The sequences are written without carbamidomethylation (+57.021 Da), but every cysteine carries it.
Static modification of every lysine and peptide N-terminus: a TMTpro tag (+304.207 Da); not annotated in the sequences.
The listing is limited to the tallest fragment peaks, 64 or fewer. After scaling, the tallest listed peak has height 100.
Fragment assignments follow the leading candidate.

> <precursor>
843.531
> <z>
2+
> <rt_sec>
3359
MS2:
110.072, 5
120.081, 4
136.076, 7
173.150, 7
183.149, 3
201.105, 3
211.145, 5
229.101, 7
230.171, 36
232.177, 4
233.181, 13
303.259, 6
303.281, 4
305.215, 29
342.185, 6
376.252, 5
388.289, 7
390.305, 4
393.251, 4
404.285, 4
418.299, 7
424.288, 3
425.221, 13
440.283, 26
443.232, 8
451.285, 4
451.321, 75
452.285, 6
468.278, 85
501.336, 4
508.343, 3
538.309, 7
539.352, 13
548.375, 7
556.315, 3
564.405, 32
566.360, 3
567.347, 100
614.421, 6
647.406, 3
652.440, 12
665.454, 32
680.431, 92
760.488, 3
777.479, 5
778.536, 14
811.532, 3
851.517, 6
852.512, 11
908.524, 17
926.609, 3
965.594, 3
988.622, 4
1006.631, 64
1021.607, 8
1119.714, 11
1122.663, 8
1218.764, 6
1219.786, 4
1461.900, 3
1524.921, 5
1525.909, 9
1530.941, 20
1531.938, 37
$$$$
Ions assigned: 451.321 = y1 +K, 564.405 = y2 +I, 665.454 = y3 +T, 778.536 = y4 +L, 1006.631 = y6 +PM, 1119.714 = y7 +L, 468.278 = b1 +Y, 567.347 = b2 +V, 680.431 = b3 +L, 777.479 = b4 +P, 908.524 = b5 +M, 1021.607 = b6 +L, 1122.663 = b7 +T, 988.622 = y6-18, 440.283 = a1, 539.352 = a2, 652.440 = a3, 183.149 = LP-28 internal, 201.105 = PM-28 internal, 211.145 = LP internal, 229.101 = PM internal, 342.185 = LPM internal, 443.232 = PMLT internal, 556.315 = PMLTI internal, 136.076 = imm(Y), 305.215 = intact tag
Matches:
1) YVLPMLTIK, probability 0.99
Formula: C68[13C]14H138N12[15N]4O18S
Matched intensity: 70%
Bonds covered: 8 of 8
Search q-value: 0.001
Organism: Homo sapiens
Residues whose order the peaks leave open: none

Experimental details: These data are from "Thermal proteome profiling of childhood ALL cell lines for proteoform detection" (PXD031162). Organism(s): Homo sapiens. Conditions of this sample: material: cells; health: childhood B cell precursor acute lymphoblastic leukemia; extract: soluble protein after heat treatment; fraction: 56. The peptides result from digestion with trypsin. MS/MS on Q Exactive HF, fragmentation by HCD.